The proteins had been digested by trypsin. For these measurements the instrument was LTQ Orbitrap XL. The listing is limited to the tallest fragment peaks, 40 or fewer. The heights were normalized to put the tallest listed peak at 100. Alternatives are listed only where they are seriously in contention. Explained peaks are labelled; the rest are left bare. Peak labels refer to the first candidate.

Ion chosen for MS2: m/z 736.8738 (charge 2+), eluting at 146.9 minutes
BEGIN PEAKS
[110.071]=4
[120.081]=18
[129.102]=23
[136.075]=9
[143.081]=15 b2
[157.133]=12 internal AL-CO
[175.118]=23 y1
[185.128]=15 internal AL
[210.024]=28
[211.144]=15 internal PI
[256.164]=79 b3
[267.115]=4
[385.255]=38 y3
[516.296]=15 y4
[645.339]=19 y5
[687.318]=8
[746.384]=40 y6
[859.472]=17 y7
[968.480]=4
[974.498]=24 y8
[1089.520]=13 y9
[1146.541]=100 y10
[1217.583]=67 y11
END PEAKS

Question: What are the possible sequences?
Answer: {"AALAGN[Deamidated]DLTEMPIR": "confident"}

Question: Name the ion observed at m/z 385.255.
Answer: m/z: 385.255 | Ion: y3 | Description: the last 3 residues (PIR), charge 1+